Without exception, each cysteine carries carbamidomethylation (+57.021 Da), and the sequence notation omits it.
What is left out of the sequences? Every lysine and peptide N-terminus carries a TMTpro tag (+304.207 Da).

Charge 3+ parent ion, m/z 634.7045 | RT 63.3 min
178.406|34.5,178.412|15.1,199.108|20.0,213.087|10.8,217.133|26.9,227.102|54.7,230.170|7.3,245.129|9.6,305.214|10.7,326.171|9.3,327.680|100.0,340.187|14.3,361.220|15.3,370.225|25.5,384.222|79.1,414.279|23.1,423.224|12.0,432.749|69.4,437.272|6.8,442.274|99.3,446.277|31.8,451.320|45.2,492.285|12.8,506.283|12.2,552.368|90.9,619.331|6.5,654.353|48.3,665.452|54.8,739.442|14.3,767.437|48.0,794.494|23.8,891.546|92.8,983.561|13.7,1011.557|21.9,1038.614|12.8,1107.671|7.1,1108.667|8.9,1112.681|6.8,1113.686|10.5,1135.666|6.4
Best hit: HPDLPFPEITK
Estimated confidence: 0.99
PTMs: only the fixed ones; Calculated mass: 1901.0908 Da; Intensity explained: 88%; Backbone bonds with an ion: 9 of 10; Protein's organism: Homo sapiens; Order not shown by the fragments: P2-D3
Interpreted peaks:
ion	m/z
int(PE-CO)	199.108
int(PD)	213.087
int(PF-CO)	217.133
int(PE)	227.102
int(PF)	245.129
whole tag	305.214
int(PDL)	326.171
b3++	327.680
int(PEI)	340.187
b4++	384.222
a1	414.279
int(PDLP)	423.224
b5++	432.749
y5-H2O++	437.272
b1	442.274
y5++	446.277
y1	451.320
b6++	506.283
y2	552.368
b8++	619.331
b3	654.353
y3	665.452
a4	739.442
b4	767.437
y4	794.494
y5	891.546
a6	983.561
b6	1011.557
y6	1038.614
y7	1135.666

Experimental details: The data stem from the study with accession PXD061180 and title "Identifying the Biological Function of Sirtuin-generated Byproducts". The sample under study is from Homo sapiens. Sample conditions: strain: HCT116; material: cell lysate; extract: soluble fraction after 48-58 °C heat gradient; multiplexed treatments: water control, O-acetyl-ADP-ribose, ADP-ribose, nicotinamide, NAD, AMP (1 mM each). Enzyme used for proteolysis: trypsin. MS/MS on Orbitrap Fusion Lumos, fragmentation by HCD.